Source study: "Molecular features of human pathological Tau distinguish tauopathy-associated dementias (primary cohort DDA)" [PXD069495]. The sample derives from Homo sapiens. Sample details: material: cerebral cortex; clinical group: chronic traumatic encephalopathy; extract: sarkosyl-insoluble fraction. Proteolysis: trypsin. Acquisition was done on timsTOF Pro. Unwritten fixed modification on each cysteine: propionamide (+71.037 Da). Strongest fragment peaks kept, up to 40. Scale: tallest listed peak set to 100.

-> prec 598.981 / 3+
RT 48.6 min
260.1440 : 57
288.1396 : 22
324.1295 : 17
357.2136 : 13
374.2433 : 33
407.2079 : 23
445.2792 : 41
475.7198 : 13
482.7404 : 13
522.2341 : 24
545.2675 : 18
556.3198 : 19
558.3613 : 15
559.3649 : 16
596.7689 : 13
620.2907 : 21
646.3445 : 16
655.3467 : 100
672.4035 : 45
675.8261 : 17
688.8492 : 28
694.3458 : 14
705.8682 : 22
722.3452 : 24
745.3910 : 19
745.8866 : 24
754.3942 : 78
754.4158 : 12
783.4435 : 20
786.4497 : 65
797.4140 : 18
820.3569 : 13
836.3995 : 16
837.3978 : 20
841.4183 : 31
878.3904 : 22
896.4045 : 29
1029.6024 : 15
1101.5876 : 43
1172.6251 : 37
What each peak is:
y3 +NIK 374.24
y4 +A 445.28
y5 +L 558.36
y6 +N 672.40
y7 +N 786.45
y10 +DSL 1101.59
y11 +A 1172.63
y12++ +H 655.35
y13++ +T 705.87
y14++ +P 754.39
y15++ +C 841.42
b2 +LC 288.14
b6 694.35
b8 +DS 896.40
b12++ 675.83
y3-NH3 357.21
y12-H2O++ 646.34
y14-H2O++ 745.39
y14-NH3++ 745.89
b8-H2O 878.39
a2 260.14
internal-HAD 324.13
internal-PTHAD 522.23
Top candidate: LCPTHADSLNNLANIK (prob. 0.99)
Mods: only the fixed ones
Elemental formula: C76H127N23O25S
Share of listed intensity explained: 72%
Backbone bonds with an ion: 12 of 15
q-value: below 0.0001
Source protein: UDP-N-acetylglucosamine--peptide N-acetylglucosaminyltransferase 110 kDa subunit (OGT, O15294)
Taxon: Homo sapiens
Neutral mass: 1793.921 Da